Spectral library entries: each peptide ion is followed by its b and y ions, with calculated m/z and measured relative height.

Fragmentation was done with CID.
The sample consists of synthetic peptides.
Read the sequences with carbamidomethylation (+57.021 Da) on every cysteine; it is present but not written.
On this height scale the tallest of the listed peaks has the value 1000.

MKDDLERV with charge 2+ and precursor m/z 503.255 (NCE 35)
260.143 / 140 = b2
274.187 / 60 = y2
375.170 / 90 = b3
403.230 / 80 = y3
437.735 / 340 = y7^2+
444.716 / 160 = b7^2+
490.197 / 90 = b4
516.314 / 160 = y4
603.281 / 30 = b5
631.341 / 210 = y5
732.323 / 30 = b6
746.368 / 1000 = y6
874.463 / 100 = y7

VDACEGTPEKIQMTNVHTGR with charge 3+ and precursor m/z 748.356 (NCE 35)
215.103 / 10 = b2
285.161 / 10 = y5^2+
286.140 / 20 = b3
333.188 / 50 = y3
342.183 / 30 = y6^2+
392.707 / 30 = y7^2+
446.170 / 30 = b4
458.227 / 50 = y8^2+
470.247 / 160 = y4
522.256 / 90 = y9^2+
544.240 / 80 = b10^2+
569.315 / 80 = y5
575.213 / 70 = b5
578.798 / 50 = y10^2+
600.782 / 50 = b11^2+
632.234 / 30 = b6
642.846 / 50 = y11^2+
664.811 / 90 = b12^2+
683.358 / 130 = y6
707.367 / 60 = y12^2+
730.331 / 1000 = b13^2+
733.282 / 150 = b7
755.893 / 70 = y13^2+
780.855 / 20 = b14^2+
784.406 / 90 = y7
806.417 / 80 = y14^2+
830.335 / 20 = b8
834.928 / 290 = y15^2+
837.877 / 100 = b15^2+
887.411 / 30 = b16^2+
899.449 / 150 = y16^2+
915.447 / 130 = y8
955.940 / 30 = b17^2+
959.378 / 40 = b9
979.465 / 100 = y17^2+
1006.464 / 40 = b18^2+
1014.983 / 100 = y18^2+
1034.975 / 20 = b19^2+
1043.505 / 100 = y9
1072.497 / 50 = y19^2+
1087.472 / 20 = b10
1156.589 / 20 = y10
1200.557 / 20 = b11
1328.615 / 10 = b12

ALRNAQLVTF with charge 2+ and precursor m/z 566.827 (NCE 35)
166.086 / 40 = y1
185.128 / 60 = b2
267.134 / 620 = y2
341.230 / 70 = b3
366.202 / 40 = y3
384.230 / 10 = b7^2+
433.764 / 60 = b8^2+
474.767 / 90 = y8^2+
484.288 / 750 = b9^2+
526.310 / 60 = b5
531.309 / 20 = y9^2+
607.345 / 30 = y5
767.452 / 140 = b7
792.425 / 10 = y7
866.521 / 1000 = b8
948.526 / 60 = y8
967.568 / 90 = b9

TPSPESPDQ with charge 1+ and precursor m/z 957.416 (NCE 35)
359.156 / 230 = y3
383.193 / 30 = b4
446.188 / 250 = y4
512.235 / 110 = b5
599.267 / 420 = b6
672.284 / 1000 = y6
759.316 / 510 = y7
811.347 / 630 = b8
856.368 / 70 = y8

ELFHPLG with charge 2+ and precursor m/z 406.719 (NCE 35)
189.123 / 40 = y2
243.134 / 120 = b2
285.655 / 110 = y5^2+
286.176 / 900 = y3
312.661 / 20 = b5^2+
342.197 / 40 = y6^2+
369.203 / 150 = b6^2+
390.202 / 80 = b3
423.235 / 1000 = y4
527.261 / 70 = b4
570.303 / 810 = y5
683.388 / 20 = y6

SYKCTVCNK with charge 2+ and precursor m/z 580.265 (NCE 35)
251.103 / 50 = b2
261.156 / 80 = y2
370.176 / 10 = b6^2+
379.198 / 30 = b3
421.186 / 220 = y3
455.218 / 770 = y7^2+
507.213 / 20 = b8^2+
520.255 / 120 = y4
536.749 / 150 = y8^2+
539.228 / 180 = b4
621.302 / 280 = y5
640.276 / 50 = b5
739.344 / 140 = b6
781.333 / 1000 = y6
899.375 / 100 = b7
909.428 / 240 = y7
1013.418 / 80 = b8

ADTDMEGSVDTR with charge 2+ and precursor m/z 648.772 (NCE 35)
187.071 / 10 = b2
276.167 / 170 = y2
288.119 / 40 = b3
317.661 / 30 = y6^2+
391.194 / 320 = y3
403.146 / 110 = b4
447.703 / 60 = y8^2+
490.262 / 230 = y4
505.216 / 20 = y9^2+
534.186 / 310 = b5
555.740 / 370 = y10^2+
577.294 / 210 = y5
613.254 / 70 = y11^2+
634.315 / 1000 = y6
663.229 / 310 = b6
720.250 / 100 = b7
763.358 / 640 = y7
807.283 / 120 = b8
894.399 / 250 = y8
906.351 / 110 = b9
1009.425 / 120 = y9
1021.378 / 120 = b10
1110.473 / 40 = y10
1122.426 / 40 = b11

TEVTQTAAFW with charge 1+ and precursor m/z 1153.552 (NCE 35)
559.272 / 52 = b5
595.287 / 39 = y5
660.320 / 52 = b6
723.346 / 52 = y6
731.357 / 104 = b7
802.394 / 442 = b8
824.394 / 52 = y7
923.462 / 26 = y8
949.463 / 1000 = b9